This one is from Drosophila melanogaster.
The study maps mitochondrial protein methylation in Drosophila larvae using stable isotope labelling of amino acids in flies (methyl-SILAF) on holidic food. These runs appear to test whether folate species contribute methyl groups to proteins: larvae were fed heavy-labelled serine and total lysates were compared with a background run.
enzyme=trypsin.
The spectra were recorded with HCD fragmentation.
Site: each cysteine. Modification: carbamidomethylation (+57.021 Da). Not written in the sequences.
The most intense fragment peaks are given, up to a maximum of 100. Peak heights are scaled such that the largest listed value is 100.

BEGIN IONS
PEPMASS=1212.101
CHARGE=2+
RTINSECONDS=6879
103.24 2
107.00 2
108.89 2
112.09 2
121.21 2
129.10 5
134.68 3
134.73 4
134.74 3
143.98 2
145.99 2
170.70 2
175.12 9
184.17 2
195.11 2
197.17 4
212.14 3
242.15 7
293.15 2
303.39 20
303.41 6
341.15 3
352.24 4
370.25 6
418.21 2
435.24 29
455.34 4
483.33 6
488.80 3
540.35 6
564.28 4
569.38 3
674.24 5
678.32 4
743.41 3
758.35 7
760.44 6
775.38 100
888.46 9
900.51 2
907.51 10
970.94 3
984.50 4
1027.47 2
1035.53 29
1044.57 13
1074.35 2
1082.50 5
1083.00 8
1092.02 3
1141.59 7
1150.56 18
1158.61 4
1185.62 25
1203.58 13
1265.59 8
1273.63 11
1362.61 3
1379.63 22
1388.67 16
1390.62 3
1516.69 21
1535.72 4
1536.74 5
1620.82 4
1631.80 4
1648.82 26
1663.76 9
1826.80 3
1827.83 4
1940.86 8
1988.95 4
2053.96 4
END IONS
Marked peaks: 112.09 (imm R-NH3), 175.12 (y1), 242.15 (LQ internal), 341.15 (PNE internal), 352.24 (b3-H2O), 370.25 (b3), 418.21 (y3-NH3), 435.24 (y3), 455.34 (a4), 483.33 (b4), 540.35 (b5), 564.28 (y4), 678.32 (y5), 743.41 (b7-NH3), 758.35 (y6-NH3), 760.44 (b7), 775.38 (y6), 888.46 (y7), 907.51 (b8), 970.94 (y16++), 1027.47 (y17++), 1035.53 (y8), 1044.57 (b9), 1082.50 (y18-H2O++), 1083.00 (y18-NH3++), 1141.59 (b10-NH3), 1150.56 (y9), 1158.61 (b10), 1203.58 (prec-NH3++), 1265.59 (y10), 1273.63 (b11), 1362.61 (y11-NH3), 1379.63 (y11), 1388.67 (b12), 1516.69 (y12), 1535.72 (b13), 1536.74 (b13 M+1), 1620.82 (a14), 1631.80 (b14-NH3), 1648.82 (b14), 1663.76 (y13), 1826.80 (y14), 1940.86 (y16), 1988.95 (b17), 2053.96 (y17)
Matches:
1) KLQLGGYFHNDDFIPNEPYR	near certain
PTMs: none
Calculated monoisotopic mass: 2422.1706 Da
Intensity explained: 79%
Measured neutral mass: 2422.187 Da
Order not shown by the fragments: K1-Q3, P18-Y19